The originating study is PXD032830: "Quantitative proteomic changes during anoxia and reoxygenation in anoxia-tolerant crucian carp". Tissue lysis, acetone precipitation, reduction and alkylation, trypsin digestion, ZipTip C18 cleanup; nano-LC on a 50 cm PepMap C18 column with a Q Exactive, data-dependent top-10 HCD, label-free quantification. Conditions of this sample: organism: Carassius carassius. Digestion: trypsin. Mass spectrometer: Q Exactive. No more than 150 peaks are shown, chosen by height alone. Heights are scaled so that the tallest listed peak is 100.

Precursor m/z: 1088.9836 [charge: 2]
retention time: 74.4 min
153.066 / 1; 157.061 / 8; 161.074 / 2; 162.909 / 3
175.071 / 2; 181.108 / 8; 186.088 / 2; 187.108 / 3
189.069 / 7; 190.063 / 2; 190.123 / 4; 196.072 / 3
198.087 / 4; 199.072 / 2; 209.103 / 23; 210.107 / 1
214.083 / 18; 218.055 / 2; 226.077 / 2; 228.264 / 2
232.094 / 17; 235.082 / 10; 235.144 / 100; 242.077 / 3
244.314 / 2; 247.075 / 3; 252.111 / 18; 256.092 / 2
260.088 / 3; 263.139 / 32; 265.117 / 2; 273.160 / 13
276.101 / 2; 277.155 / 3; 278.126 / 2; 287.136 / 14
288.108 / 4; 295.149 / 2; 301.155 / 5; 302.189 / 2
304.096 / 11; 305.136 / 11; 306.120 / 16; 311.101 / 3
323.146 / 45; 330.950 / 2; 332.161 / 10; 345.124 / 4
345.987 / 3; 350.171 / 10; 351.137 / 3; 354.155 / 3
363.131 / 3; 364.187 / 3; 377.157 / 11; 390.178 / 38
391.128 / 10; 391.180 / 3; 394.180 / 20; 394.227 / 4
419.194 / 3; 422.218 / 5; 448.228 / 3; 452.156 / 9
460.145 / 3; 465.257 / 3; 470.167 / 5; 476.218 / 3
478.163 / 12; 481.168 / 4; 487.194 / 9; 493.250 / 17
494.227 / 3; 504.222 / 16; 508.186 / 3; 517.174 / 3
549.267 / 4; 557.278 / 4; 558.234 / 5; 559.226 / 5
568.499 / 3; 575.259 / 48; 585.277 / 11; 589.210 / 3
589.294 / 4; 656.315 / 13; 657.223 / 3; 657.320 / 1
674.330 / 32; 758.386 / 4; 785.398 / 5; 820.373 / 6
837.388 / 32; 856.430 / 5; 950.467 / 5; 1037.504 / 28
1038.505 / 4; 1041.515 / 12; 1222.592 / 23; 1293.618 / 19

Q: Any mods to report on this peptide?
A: No reportable modification.

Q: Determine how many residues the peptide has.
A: Length: 21 residues.

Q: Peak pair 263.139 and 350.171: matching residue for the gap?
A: A difference of 87.032 is observed; it matches serine (S), residue mass 87.032.

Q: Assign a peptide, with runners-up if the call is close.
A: {"YVSSGMDGSAGQSLYVANHAY": 0.99}

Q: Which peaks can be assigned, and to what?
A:
157.061	int(SS-H2O)
161.074	int(GM-CO)
175.071	int(SS)
181.108	int(HA-CO)
186.088	int(GQ)
187.108	int(VS)
189.069	int(GM)
209.103	int(HA)
210.107	int(HA)+i
214.083	int(SSG-H2O)
232.094	int(SSG)
235.144	a2
242.077	int(DGS-H2O)
247.075	int(MD)
252.111	int(NH)
260.088	int(DGS)
263.139	b2
276.101	int(SGM)
277.155	int(LY)
304.096	int(GMD)
323.146	int(ANH)
332.161	b3-H2O
350.171	b3
363.131	int(SSGM)
364.187	int(SLY)
390.178	y3
391.128	int(SGMD)
391.180	y3+i
419.194	b4-H2O
422.218	int(VANH)
476.218	b5-H2O
487.194	y4-NH3
494.227	b5
504.222	y4
558.234	y5-NH3
575.259	y5
674.330	y6
820.373	y7-NH3
837.388	y7
950.467	y8
1037.504	y9
1038.505	y9+i
1222.592	y11
1293.618	y12

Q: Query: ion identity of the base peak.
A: Identity of m/z 235.144: a2 - the first 2 residues (YV), charge 1+, minus CO.

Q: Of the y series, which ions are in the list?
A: y3, y4, y5, y6, y7, y8, y9, y11 and y12.

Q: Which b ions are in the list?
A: b2, b3 and b5.

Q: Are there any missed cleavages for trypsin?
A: Missed sites: 0.